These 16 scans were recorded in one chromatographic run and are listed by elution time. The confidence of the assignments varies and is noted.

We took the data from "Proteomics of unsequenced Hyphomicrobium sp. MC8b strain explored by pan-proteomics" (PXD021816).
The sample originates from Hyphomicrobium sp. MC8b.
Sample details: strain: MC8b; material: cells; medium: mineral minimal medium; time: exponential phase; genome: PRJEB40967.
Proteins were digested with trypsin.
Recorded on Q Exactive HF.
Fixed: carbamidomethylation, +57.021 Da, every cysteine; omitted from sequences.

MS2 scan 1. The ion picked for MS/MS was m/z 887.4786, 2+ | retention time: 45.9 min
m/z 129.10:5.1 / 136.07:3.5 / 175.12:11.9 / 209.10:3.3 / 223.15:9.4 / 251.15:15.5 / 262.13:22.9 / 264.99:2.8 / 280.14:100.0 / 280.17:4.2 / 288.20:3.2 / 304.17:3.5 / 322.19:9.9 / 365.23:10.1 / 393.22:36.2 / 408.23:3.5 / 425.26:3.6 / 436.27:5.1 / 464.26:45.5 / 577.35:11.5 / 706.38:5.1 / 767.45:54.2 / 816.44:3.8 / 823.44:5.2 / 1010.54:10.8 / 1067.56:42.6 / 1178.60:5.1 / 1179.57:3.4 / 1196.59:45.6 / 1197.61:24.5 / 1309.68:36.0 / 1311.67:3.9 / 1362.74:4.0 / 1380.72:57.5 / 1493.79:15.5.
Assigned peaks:
  175.12 y1+ +R
  288.20 y2+ +L
  425.26 y3+ +H
  767.45 y7+
  1010.54 y10+ +GAD
  1067.56 y11+ +G
  1196.59 y12+ +E
  1309.68 y13+ +I
  1380.72 y14+ +A
  1493.79 y15+ +L
  280.14 b3+ +AAH
  393.22 b4+ +L
  464.26 b5+ +A
  577.35 b6+ +I
  706.38 b7+ +E
  408.23 y3-NH3+
  1178.60 y12-H2O+
  1179.57 y12-NH3+
  262.13 b3-H2O+
  365.23 a4+
  436.27 a5+
  209.10 internal AH
  223.15 internal HL-CO
  251.15 internal HL
  322.19 internal AHL
Top hit: AAHLAIEGGADGITAHLR selected as M+1 [99%]
Mods: none | Explained intensity: 90% | Precursor neutral mass: 1772.943 Da (M+1 peak)

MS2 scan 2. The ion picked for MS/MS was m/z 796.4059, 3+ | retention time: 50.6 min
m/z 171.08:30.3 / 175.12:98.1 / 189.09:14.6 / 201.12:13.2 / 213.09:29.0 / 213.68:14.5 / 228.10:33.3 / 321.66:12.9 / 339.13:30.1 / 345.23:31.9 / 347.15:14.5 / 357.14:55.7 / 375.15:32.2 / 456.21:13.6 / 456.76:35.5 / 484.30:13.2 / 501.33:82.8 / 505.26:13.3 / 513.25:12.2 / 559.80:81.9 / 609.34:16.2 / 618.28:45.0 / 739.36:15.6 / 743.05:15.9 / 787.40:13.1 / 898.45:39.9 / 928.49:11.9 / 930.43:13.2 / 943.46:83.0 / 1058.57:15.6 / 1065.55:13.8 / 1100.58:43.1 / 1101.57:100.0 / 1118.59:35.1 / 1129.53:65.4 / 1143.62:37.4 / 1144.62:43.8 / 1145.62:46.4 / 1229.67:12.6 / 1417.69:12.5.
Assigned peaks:
  175.12 y1+ +R
  345.23 y3+ +VA
  505.26 y4+ +C
  321.66 y5++ +H
  739.36 y6+ +P
  943.46 y8+ +FG
  1129.53 y9+ +W
Top hit: SGEAADRDRLAIWFGPHCVAR selected as M+3 [90%]
Mods: only the fixed ones | Explained intensity: 24% | Protein: Arginine biosynthesis bifunctional protein ArgJ (argJ, A0A1I7NS12) | Precursor neutral mass: 2386.196 Da (M+3 peak)

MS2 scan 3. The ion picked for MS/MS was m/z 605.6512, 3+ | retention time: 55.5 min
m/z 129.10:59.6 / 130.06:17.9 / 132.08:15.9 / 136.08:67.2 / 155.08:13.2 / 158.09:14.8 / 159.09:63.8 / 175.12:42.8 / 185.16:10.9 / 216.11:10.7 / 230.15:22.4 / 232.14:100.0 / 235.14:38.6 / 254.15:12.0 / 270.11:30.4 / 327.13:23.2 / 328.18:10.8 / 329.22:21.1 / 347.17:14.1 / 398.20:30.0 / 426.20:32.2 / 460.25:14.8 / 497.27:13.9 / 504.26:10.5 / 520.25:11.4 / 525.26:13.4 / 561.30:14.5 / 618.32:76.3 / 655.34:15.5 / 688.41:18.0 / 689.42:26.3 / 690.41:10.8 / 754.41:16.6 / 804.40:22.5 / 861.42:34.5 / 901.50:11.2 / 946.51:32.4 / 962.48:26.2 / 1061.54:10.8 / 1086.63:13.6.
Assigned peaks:
  175.12 y1+ +R
  232.14 y2+ +G
  347.17 y3+ +N(+0.98)
  460.25 y4+ +I
  561.30 y5+ +T
  618.32 y6+ +G
  804.40 y7+ +W
  861.42 y8+ +G
  1061.54 y10+ +VT
  230.15 b2+ +TK
  329.22 b3+ +V
  655.34 b7+
  754.41 b8+ +V
  158.09 y1-NH3+
  497.27 b11-H2O++
  155.08 internal PG
  254.15 internal VPG
  270.11 internal PGD
  327.13 internal PGDG
  426.20 internal PGDGV
  525.26 internal PGDGVV
  159.09 imm W
Top hit: TKVPGDGVVTGWGTIN(+0.98)GR [99%]
Mods: deamidation on N16 | Precursor error: -0.3 ppm | Explained intensity: 60% | Precursor neutral mass: 1813.932 Da

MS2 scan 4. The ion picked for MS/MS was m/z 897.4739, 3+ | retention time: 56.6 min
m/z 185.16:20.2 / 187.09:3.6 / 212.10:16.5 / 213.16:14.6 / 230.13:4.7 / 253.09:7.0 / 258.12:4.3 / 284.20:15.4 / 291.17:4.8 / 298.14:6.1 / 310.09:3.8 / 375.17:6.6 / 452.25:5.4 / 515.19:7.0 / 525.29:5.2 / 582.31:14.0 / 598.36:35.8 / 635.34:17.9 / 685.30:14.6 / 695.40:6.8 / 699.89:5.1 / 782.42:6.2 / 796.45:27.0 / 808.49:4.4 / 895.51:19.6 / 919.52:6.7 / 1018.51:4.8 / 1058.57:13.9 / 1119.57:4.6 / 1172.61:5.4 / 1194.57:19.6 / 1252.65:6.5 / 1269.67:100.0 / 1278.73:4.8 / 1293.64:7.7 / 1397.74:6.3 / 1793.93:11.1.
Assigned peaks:
  895.51 y8+
  1058.57 y9+ +Y
  1172.61 y10+ +N
  1269.67 y11+ +P
  1397.74 y12+ +K
  1793.93 y16+
  213.16 b2+ +VI
  284.20 b3+ +A
  635.34 b6+ +VDH
  782.42 b7+ +F
  1194.57 b11+
  1293.64 b12+ +V
  1252.65 y11-NH3+
  185.16 a2+
  212.10 internal PN
  253.09 internal DH
  298.14 internal PAE
  375.17 internal PNY
Top hit: VIAVDHFDPAEVKPNYATLGHNIR(+14.02) [35%]
Precursor neutral mass: 2689.400 Da

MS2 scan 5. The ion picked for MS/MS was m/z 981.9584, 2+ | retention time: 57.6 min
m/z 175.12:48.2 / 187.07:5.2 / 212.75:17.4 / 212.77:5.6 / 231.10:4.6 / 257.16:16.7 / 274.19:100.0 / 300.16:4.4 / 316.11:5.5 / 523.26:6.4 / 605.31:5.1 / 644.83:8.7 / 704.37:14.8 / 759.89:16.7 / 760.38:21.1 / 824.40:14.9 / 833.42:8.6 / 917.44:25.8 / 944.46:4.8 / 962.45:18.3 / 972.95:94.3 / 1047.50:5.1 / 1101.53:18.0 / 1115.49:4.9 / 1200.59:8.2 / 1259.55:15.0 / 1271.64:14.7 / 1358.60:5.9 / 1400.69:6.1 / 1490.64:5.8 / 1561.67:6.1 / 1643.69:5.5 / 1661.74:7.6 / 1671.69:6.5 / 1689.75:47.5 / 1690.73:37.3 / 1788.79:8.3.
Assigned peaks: no ion series assigned
Top hit: none found
Precursor neutral mass: 1961.902 Da

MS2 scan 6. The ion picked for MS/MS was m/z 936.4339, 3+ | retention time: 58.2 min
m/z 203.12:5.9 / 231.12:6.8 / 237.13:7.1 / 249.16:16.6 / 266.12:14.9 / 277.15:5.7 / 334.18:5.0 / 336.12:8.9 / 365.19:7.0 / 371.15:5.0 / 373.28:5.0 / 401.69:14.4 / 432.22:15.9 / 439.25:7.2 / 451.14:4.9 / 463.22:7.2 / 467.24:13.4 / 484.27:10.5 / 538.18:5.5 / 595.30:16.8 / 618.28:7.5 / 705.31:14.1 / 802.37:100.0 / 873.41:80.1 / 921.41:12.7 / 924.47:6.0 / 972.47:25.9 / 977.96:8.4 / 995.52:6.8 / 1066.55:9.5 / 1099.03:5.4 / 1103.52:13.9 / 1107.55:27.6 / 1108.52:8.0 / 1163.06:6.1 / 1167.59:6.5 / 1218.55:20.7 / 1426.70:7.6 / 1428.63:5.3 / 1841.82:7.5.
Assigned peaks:
  432.22 y4+
  618.28 y6+ +GE
  705.31 y7+ +S
  802.37 y8+ +P
  401.69 y8++
  873.41 y9+ +A
  972.47 y10+ +V
  1103.52 y11+ +M
  1218.55 y12+ +D
  277.15 b2+ +IY
  334.18 b3+ +G
  463.22 b4+ +E
  924.47 b8+
  995.52 b9+ +A
  1066.55 b10+ +A
  1167.59 b11+ +T
  1426.70 b14+ +SDG
  249.16 a2+
  203.12 internal MV-CO
  231.12 internal MV
  336.12 internal DGY
  371.15 internal PSGE
  451.14 internal DGYD
Top hit: IYGEVK(+14.02)GYAATSDGYDMVAPSGEGAER [75%] or IYGE(+14.02)VKGYAATSDGYDMVAPSGEGAER [10%]
Protein: 3-oxoacyl-[acyl-carrier-protein] synthase 1 (HYPDE_41623, N0BCP9) | Precursor neutral mass: 2806.280 Da

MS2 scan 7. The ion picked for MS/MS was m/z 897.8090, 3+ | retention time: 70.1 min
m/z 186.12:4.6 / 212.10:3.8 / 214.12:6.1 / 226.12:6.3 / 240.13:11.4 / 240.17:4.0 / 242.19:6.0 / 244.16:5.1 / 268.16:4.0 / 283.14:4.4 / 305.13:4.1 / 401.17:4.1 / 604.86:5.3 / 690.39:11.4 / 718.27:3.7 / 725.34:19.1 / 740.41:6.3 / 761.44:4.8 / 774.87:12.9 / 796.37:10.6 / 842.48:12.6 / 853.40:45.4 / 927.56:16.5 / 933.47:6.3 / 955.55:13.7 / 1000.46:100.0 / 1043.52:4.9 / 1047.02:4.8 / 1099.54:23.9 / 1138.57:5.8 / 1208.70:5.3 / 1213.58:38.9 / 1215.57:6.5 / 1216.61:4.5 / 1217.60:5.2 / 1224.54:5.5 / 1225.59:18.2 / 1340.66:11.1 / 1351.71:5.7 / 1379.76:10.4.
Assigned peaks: no ion series assigned
Top hit: unidentified
Precursor neutral mass: 2690.405 Da

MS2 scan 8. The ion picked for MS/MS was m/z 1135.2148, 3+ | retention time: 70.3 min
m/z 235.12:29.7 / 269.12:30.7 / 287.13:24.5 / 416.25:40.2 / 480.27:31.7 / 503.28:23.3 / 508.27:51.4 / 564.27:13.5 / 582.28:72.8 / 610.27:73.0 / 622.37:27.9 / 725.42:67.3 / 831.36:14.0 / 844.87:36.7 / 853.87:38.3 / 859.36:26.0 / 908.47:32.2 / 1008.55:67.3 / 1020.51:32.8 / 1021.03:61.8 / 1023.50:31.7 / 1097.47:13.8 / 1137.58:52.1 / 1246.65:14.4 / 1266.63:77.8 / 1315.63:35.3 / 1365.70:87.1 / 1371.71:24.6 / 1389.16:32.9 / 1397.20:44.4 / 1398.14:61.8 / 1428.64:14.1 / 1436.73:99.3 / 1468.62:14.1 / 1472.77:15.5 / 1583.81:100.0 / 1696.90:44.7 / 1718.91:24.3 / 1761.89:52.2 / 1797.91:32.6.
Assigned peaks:
  622.37 y5+
  1008.55 y9+
  1137.58 y10+ +E
  1266.63 y11+ +E
  1365.70 y12+ +V
  1436.73 y13+ +A
  1583.81 y14+ +F
  1696.90 y15+ +I
  1797.91 y16+ +T
  1397.20 y27++
  287.13 b3+ +GTQ
  610.27 b5+ +WH
  1468.62 b15+
  853.87 b17++ +HT
  269.12 b3-H2O+
  844.87 b17-H2O++
  582.28 a5+
Top hit: GTQWHP(+15.99)GAGVGMGTDHTIFAVEEGTVEFATKR selected as M+1 [50%] or GTQWHPGAGVGM(+15.99)GTDHTIFAVEEGTVEFATKR selected as M+1 [35%]
Protein: Large ribosomal subunit protein bL27 (rpmA, A0A1I7MTP5) | Precursor neutral mass: 3402.623 Da (M+1 peak)

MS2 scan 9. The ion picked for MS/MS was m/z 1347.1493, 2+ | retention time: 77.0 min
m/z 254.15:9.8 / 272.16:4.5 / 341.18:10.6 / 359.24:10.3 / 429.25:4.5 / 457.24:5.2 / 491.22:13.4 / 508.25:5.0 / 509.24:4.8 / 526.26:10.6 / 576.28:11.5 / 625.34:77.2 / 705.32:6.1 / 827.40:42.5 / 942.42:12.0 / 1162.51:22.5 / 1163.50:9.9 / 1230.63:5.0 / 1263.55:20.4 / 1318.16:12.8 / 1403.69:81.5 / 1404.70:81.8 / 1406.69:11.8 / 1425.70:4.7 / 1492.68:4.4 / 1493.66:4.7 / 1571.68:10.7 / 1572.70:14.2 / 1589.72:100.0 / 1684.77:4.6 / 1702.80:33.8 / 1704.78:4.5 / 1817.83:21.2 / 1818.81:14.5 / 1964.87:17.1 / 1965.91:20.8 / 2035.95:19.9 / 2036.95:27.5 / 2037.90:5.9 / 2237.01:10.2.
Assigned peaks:
  359.24 y3+ +LAR
  625.34 y5+ +HE
  827.40 y7+ +SD
  942.42 y8+ +D
  1162.51 y10+ +GY
  1263.55 y11+ +T
  1492.68 y13+ +TQ
  1589.72 y14+ +P
  1702.80 y15+ +L
  1817.83 y16+ +D
  1964.87 y17+ +F
  2035.95 y18+ +A
  457.24 b5+
  1572.70 y14-NH3+
  1684.77 y15-H2O+
  526.26 b6-H2O+
  429.25 a5+
  254.15 internal TGL-H2O
  272.16 internal TGL
  2036.95 y18+ isotope
Top hit: GQTGLSIAFDLPTQTGYDSDHELAR selected as M+1 [99%]
Mods: none | Explained intensity: 58% | Precursor neutral mass: 2692.284 Da (M+1 peak)

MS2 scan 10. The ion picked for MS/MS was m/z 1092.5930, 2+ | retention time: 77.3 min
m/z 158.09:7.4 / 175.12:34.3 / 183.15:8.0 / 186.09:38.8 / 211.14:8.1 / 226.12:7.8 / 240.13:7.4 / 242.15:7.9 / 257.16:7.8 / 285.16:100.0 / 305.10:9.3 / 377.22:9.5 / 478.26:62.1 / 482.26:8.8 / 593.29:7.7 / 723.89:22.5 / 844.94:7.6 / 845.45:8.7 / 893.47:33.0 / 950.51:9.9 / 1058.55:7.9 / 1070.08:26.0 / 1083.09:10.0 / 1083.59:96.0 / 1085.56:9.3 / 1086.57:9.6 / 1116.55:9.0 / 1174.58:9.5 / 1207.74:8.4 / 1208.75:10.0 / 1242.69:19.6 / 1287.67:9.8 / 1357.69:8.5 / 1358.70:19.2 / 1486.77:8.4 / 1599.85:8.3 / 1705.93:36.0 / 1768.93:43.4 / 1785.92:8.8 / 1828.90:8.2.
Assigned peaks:
  175.12 y1+ +R
  377.22 y3+ +TT
  478.26 y4+ +T
  593.29 y5+ +D
  723.89 y13++
  844.94 y15++ +IE
  1785.92 y16+ +P
  893.47 y16++
  186.09 b2+ +NA
  285.16 b3+ +V
  1705.93 b16+
  845.45 y7-NH3+
  1174.58 y10-NH3+
  1287.67 y11-NH3+
  1357.69 y12-H2O+
  1358.70 y12-NH3+
  1768.93 y16-NH3+
  158.09 a2+
  257.16 a3+
  1083.09 prec-H2O++
  1083.59 prec-NH3++
  183.15 internal LP-CO
  211.14 internal LP
  242.15 internal IQ
  482.26 internal PIEAA
Top hit: NAVLPIEAAIQSNLRDTTTR selected as M+1 [90%]
Mods: none | Explained intensity: 79% | Precursor neutral mass: 2183.171 Da (M+1 peak)

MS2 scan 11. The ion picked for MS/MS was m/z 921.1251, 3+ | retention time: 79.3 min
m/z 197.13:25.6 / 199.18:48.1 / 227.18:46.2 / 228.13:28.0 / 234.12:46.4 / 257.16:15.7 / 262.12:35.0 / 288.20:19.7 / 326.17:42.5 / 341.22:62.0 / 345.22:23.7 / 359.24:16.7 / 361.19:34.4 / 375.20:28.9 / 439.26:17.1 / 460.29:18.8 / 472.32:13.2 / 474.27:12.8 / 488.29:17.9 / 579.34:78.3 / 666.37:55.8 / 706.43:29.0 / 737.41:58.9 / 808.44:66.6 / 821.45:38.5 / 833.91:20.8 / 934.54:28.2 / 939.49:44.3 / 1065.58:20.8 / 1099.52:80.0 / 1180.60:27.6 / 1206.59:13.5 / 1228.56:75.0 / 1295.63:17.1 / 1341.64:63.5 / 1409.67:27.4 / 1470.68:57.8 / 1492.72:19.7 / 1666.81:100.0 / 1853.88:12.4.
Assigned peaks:
  288.20 y2+ +IR
  345.22 y3+ +G
  579.34 y5+ +PH
  666.37 y6+ +S
  737.41 y7+ +A
  808.44 y8+ +A
  939.49 y9+ +M
  1099.52 y10+ +C
  1228.56 y11+ +E
  1341.64 y12+ +L
  1470.68 y13+ +E
  1666.81 y15+ +PV
  833.91 y15++
  227.18 b2+ +IL
  341.22 b3+ +N
  488.29 b4+ +F
  199.18 a2+
  460.29 a4+
  197.13 internal PV
  228.13 internal LN
  234.12 internal NF-CO
  262.12 internal NF
  326.17 internal EPV
  361.19 internal NFV
  375.20 internal LNF
  439.26 internal PVEL
  474.27 internal LNFV
Top hit: ILNFVTGYGEPVELECMAASPHGIR selected as M+1 [99%]
Mods: only the fixed ones | Explained intensity: 81% | Protein: Polyphosphate kinase (ppk, A0A1I7NQ91) | Precursor neutral mass: 2760.353 Da (M+1 peak)

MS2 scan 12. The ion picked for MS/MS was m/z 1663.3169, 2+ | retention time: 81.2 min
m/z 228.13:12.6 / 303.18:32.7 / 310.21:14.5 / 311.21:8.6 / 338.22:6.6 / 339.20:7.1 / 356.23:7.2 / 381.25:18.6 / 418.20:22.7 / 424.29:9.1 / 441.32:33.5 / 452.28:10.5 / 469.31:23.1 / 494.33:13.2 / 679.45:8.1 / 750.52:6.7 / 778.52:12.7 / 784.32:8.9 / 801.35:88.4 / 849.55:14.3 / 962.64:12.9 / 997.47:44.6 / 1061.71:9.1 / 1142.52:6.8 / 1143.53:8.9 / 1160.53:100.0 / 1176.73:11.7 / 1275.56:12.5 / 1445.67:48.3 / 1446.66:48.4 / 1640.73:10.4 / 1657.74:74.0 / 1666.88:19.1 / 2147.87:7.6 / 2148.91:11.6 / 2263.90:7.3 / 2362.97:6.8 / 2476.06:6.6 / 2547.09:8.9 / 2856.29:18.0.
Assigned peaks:
  303.18 y3+ +AGR
  418.20 y4+ +D
  801.35 y8+
  997.47 y10+ +PV
  1160.53 y11+ +Y
  1275.56 y12+ +D
  1445.67 y14+ +GI
  1657.74 y16+ +PD
  2263.90 y21+
  2362.97 y22+ +V
  2476.06 y23+ +I
  2547.09 y24+ +A
  2856.29 y27+ +PIV
  356.23 b3+ +KLN
  469.31 b4+ +I
  679.45 b6+ +PI
  778.52 b7+ +V
  849.55 b8+ +A
  962.64 b9+ +I
  1061.71 b10+ +V
  1176.73 b11+ +D
  784.32 y8-NH3+
  1142.52 y11-H2O+
  338.22 b3-H2O+
  339.20 b3-NH3+
  452.28 b4-NH3+
  441.32 a4+
  750.52 a7+
  228.13 internal LN
  310.21 internal PIV
  381.25 internal PIVA
  494.33 internal PIVAI
  1143.53 y11-H2O+ isotope
  1446.66 y14+ isotope
Top hit: KLNIPIVAIVDTN(+0.98)CDPDGIDYPVPGNDDAGR selected as M+1 [75%] or KLNIPIVAIVDTNCDPDGIDYPVPGNDDAGR selected as M+2 [10%]
Protein: Small ribosomal subunit protein uS2 (rpsB, N0B5J7) | Precursor neutral mass: 3324.619 Da (M+1 peak)

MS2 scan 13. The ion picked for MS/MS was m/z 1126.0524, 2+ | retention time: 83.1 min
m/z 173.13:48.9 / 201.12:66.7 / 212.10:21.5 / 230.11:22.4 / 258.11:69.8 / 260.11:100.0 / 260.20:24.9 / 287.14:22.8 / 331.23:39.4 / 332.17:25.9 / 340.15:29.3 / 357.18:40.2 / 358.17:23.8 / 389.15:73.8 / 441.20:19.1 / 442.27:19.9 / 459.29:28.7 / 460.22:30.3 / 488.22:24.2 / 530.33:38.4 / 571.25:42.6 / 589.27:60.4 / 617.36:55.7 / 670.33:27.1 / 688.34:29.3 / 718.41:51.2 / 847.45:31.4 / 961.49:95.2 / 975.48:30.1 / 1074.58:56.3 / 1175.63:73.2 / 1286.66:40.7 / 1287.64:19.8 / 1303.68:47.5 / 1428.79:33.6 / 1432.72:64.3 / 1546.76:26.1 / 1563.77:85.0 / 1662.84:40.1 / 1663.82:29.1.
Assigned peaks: no ion series assigned
Top hit: no confident match
Precursor neutral mass: 2250.090 Da

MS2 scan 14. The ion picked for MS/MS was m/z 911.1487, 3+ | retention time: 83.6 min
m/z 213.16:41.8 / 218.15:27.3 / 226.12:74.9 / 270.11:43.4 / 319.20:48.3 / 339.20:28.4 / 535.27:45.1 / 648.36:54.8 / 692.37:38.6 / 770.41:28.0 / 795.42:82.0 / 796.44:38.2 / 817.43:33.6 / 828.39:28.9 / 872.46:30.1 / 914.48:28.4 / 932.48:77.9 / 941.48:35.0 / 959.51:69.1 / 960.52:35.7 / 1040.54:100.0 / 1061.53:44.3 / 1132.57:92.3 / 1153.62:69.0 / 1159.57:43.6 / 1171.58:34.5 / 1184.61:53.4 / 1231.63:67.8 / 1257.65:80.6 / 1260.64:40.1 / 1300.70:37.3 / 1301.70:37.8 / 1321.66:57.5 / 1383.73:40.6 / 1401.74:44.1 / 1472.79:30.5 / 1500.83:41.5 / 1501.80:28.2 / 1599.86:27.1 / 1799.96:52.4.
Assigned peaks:
  218.15 y2+ +AK
  319.20 y3+ +T
  535.27 y5+ +TD
  648.36 y6+ +L
  795.42 y7+ +F
  932.48 y8+ +H
  1061.53 y9+ +E
  1132.57 y10+ +A
  1231.63 y11+ +V
  213.16 b2+ +IV
  1040.54 b9+
  1153.62 b10+ +L
  1300.70 b11+ +F
  1401.74 b12+ +T
  1500.83 b13+ +V
  1599.86 b14+ +V
  1799.96 b16+ +AE
  1257.65 b22++
  914.48 y8-H2O+
  1383.73 b12-H2O+
  692.37 b12-H2O++
  1301.70 b11+ isotope
Top hit: IVQ(+0.98)GLQREDLFTVVAEHFLTDTAK [50%] or IVQGLQ(+0.98)REDLFTVVAEHFLTDTAK [45%]
Precursor neutral mass: 2730.424 Da

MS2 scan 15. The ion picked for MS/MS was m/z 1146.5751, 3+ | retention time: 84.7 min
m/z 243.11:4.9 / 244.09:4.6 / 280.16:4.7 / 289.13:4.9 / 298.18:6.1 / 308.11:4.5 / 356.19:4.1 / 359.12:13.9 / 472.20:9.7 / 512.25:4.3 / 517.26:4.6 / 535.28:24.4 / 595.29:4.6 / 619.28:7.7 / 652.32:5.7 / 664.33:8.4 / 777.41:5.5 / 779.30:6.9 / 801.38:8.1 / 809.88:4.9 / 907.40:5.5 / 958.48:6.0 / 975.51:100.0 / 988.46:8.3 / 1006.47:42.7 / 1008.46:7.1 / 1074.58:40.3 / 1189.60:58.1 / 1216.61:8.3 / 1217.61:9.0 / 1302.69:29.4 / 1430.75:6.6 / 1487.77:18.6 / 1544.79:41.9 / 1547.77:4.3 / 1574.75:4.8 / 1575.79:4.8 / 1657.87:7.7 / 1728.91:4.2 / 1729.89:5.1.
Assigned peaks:
  535.28 y5+
  664.33 y6+ +E
  777.41 y7+ +L
  975.51 y9+ +PT
  1074.58 y10+ +V
  1189.60 y11+ +D
  1302.69 y12+ +I
  1430.75 y13+ +Q
  1487.77 y14+ +G
  1544.79 y15+ +G
  1657.87 y16+ +L
  1728.91 y17+ +A
  244.09 b3+ +DGA
  359.12 b4+ +D
  472.20 b5+ +I
  619.28 b6+ +F
  779.30 b7+ +C
  907.40 b8+ +K
  1006.47 b9+ +V
  1216.61 b11+ +PI
  958.48 y9-NH3+
  988.46 b9-H2O+
  809.88 b15-H2O++
  243.11 internal GGQ
  280.16 internal VPT-H2O
  289.13 internal CK
  298.18 internal VPT
  308.11 internal FC
  356.19 internal LGGQ
  1217.61 b11+ isotope
Top hit: DGADIFCKVPIAM(+15.99)TTAALGGQIDVPTLEGTTTR selected as M+2 [90%] or DGADIFCKVP(+15.99)IAMTTAALGGQIDVPTLEGTTTR selected as M+2 [5%]
Mods: oxidation on M13 | Explained intensity: 90% | Protein: Chaperone protein DnaJ (dnaJ, A0A1I7NT74) | Precursor neutral mass: 3436.703 Da (M+2 peak)

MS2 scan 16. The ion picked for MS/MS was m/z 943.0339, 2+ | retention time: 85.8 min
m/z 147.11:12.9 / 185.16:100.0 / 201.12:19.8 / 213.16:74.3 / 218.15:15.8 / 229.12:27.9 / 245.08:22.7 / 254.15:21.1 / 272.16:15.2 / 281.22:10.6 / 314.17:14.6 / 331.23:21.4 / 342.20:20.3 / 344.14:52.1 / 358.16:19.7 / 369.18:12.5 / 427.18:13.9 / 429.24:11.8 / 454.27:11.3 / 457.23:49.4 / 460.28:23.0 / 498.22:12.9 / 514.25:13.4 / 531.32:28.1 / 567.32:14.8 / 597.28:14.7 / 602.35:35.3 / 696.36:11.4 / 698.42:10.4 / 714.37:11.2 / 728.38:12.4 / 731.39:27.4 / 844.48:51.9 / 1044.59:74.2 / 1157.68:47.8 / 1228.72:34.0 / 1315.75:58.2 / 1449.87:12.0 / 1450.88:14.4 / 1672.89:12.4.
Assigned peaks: no ion series assigned
Top hit: no confident match
Precursor neutral mass: 1884.053 Da